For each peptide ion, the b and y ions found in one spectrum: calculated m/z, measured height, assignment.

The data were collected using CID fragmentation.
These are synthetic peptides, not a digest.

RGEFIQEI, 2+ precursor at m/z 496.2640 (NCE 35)
261.145 / 260 y2
302.166 / 30 b5(2+)
343.172 / 40 b3
366.195 / 90 b6(2+)
389.203 / 250 y3
430.717 / 900 b7(2+)
490.241 / 50 b4
502.287 / 20 y4
603.325 / 590 b5
649.356 / 20 y5
731.383 / 1000 b6
860.426 / 790 b7

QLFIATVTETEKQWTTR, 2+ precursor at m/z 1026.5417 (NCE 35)
377.214 / 29 y3
389.218 / 88 b3
502.302 / 29 b4
563.294 / 147 y4
573.340 / 44 b5
640.318 / 44 y10(2+)
674.387 / 29 b6
691.352 / 206 y5
740.376 / 59 y12(2+)
745.398 / 29 b13(2+)
773.456 / 44 b7
775.894 / 103 y13(2+)
819.447 / 265 y6
832.436 / 132 y14(2+)
838.438 / 29 b14(2+)
874.503 / 29 b8
905.970 / 309 y15(2+)
939.486 / 29 b16(2+)
948.490 / 147 y7
962.512 / 118 y16(2+)
1003.546 / 88 b9
1049.537 / 323 y8
1178.580 / 235 y9
1279.628 / 1000 y10
1361.731 / 44 b12
1378.696 / 279 y11
1479.744 / 397 y12
1489.790 / 44 b13
1550.781 / 412 y13
1663.865 / 88 y14
1675.869 / 44 b14
1810.933 / 29 y15
1877.964 / 15 b16

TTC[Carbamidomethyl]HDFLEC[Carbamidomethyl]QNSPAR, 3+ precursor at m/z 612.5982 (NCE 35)
175.119 / 40 y1
203.103 / 40 b2
246.156 / 40 y2
272.646 / 80 y5(2+)
336.675 / 120 y6(2+)
343.209 / 660 y3
381.647 / 20 b6(2+)
416.690 / 480 y7(2+)
430.241 / 840 y4
438.189 / 140 b7(2+)
481.211 / 300 y8(2+)
500.192 / 80 b4
502.711 / 320 b8(2+)
537.753 / 220 y9(2+)
544.284 / 1000 y5
582.726 / 520 b9(2+)
615.219 / 20 b5
646.755 / 480 b10(2+)
668.801 / 80 y11(2+)
672.342 / 480 y6
703.777 / 800 b11(2+)
737.331 / 100 y12(2+)
747.293 / 720 b12(2+)
762.288 / 200 b6
795.819 / 40 b13(2+)
817.346 / 380 y13(2+)
831.338 / 200 b14(2+)
832.373 / 580 y7
867.870 / 60 y14(2+)
875.372 / 460 b7
961.416 / 140 y8
1004.414 / 560 b8
1164.445 / 140 b9
1292.503 / 40 b10

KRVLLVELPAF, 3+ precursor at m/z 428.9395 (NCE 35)
166.086 / 100 y1
334.176 / 10 y3
476.321 / 30 b8(2+)
524.847 / 40 b9(2+)
560.366 / 1000 b10(2+)

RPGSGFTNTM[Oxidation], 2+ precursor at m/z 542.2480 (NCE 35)
166.053 / 210 y1
254.161 / 320 b2
267.101 / 400 y2
311.183 / 30 b3
381.144 / 160 y3
398.215 / 80 b4
409.201 / 30 b8(2+)
455.236 / 60 b5
459.725 / 450 b9(2+)
482.192 / 210 y4
602.305 / 350 b6
629.260 / 20 y5
686.281 / 60 y6
703.352 / 460 b7
773.313 / 20 y7
817.395 / 800 b8
830.335 / 320 y8
918.443 / 1000 b9
927.388 / 20 y9

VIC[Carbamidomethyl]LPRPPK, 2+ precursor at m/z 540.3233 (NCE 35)
213.160 / 80 b2
244.166 / 10 y2
249.163 / 10 y4(2+)
341.218 / 90 y3
370.218 / 10 b6(2+)
373.190 / 390 b3
418.744 / 20 b7(2+)
434.247 / 620 y7(2+)
467.271 / 20 b8(2+)
486.274 / 100 b4
490.789 / 190 y8(2+)
497.319 / 90 y4
583.327 / 100 b5
594.372 / 1000 y5
707.456 / 320 y6
739.428 / 140 b6
836.481 / 20 b7
867.487 / 580 y7
933.534 / 30 b8

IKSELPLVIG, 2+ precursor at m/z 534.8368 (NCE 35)
189.123 / 180 y2
242.186 / 30 b2
288.192 / 20 y3
391.245 / 10 b7(2+)
401.276 / 20 y4
440.779 / 330 b8(2+)
458.261 / 200 b4
478.295 / 30 y9(2+)
497.321 / 1000 b9(2+)
498.329 / 600 y5
571.345 / 470 b5
611.413 / 40 y6
668.398 / 10 b6
781.482 / 60 b7
827.487 / 60 y8
880.550 / 820 b8

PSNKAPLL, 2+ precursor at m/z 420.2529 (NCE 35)
132.102 / 60 y1
185.092 / 100 b2
245.186 / 50 y2
298.164 / 60 b6(2+)
299.135 / 30 b3
342.239 / 230 y3
354.706 / 1000 b7(2+)
371.727 / 10 y7(2+)
413.276 / 80 y4
427.230 / 80 b4
498.267 / 170 b5
541.371 / 40 y5
595.320 / 40 b6
655.414 / 250 y6
708.404 / 220 b7
742.446 / 190 y7

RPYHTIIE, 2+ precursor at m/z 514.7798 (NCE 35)
148.060 / 20 y1
254.161 / 70 b2
261.145 / 320 y2
306.671 / 10 y5(2+)
328.169 / 110 b5(2+)
374.229 / 20 y3
384.711 / 620 b6(2+)
417.224 / 20 b3
436.729 / 10 y7(2+)
441.253 / 1000 b7(2+)
475.276 / 50 y4
554.283 / 70 b4
612.335 / 20 y5
655.331 / 70 b5
768.415 / 640 b6
775.398 / 40 y6
881.499 / 50 b7

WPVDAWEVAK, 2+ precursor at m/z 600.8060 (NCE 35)
218.150 / 190 y2
284.139 / 160 b2
317.218 / 210 y3
383.208 / 320 b3
446.261 / 710 y4
459.240 / 40 y8(2+)
498.235 / 110 b4
507.766 / 830 y9(2+)
569.272 / 80 b5
632.340 / 750 y5
703.377 / 400 y6
755.351 / 20 b6
818.404 / 950 y7
884.394 / 100 b7
917.473 / 870 y8
983.462 / 70 b8
1014.525 / 1000 y9
1054.499 / 250 b9